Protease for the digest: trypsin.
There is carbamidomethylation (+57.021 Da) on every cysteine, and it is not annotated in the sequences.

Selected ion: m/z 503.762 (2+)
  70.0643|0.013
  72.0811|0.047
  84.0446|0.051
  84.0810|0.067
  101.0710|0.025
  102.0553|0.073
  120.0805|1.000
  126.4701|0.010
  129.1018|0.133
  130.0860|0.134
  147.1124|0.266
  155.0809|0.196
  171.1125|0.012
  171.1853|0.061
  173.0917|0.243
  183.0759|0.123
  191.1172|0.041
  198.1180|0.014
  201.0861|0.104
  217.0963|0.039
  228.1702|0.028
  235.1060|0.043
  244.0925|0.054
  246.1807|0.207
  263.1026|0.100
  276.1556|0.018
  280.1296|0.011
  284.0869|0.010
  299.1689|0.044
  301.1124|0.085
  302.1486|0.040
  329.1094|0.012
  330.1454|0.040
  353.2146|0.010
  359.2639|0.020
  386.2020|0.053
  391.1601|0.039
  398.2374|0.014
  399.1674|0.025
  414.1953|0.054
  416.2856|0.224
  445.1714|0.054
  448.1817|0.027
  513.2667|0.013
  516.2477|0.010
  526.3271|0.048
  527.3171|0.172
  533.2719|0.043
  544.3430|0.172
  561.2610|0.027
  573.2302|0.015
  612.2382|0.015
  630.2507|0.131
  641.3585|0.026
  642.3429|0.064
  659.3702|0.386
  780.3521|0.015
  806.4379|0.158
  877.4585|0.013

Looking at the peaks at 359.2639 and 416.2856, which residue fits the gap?
Taking the difference yields 57.0217, in agreement with glycine (G), residue mass 57.0215.

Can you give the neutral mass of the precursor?
1005.509 Da; that is (m/z − 1.00728) times 2.

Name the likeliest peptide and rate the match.
EAFDQGIVK
How sure: 0.99
Alternative assignments: nothing close

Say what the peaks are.
147.1124 [y1]; 246.1807 [y2]; 359.2639 [y3]; 416.2856 [y4]; 544.3430 [y5]; 659.3702 [y6]; 806.4379 [y7]; 201.0861 [b2]; 129.1018 [y1-H2O]; 130.0860 [y1-NH3]; 228.1702 [y2-H2O]; 527.3171 [y5-NH3]; 641.3585 [y6-H2O]; 642.3429 [y6-NH3]; 183.0759 [b2-H2O]; 330.1454 [b3-H2O]; 445.1714 [b4-H2O]; 573.2302 [b5-H2O]; 630.2507 [b6-H2O]; 102.0553 [a1]; 173.0917 [a2]; 171.1125 [internal-GI]; 235.1060 [internal-FD-CO]; 244.0925 [internal-DQ]; 263.1026 [internal-FD]; 299.1689 [internal-QGI]; 301.1124 [internal-DQG]; 391.1601 [internal-FDQ]; 398.2374 [internal-QGIV]; 414.1953 [internal-DQGI]; 448.1817 [internal-FDQG]; 72.0811 [imm. V]; 84.0446 [imm. E-H2O]; 84.0810 [imm. K-NH3]; 101.0710 [imm. Q]; 120.0805 [imm. F]

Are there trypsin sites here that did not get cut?
No.

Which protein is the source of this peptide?
NADP-dependent oxidoreductase domain-containing protein (SMACR_06811, A0A8S8ZJY3), residues 62 to 70.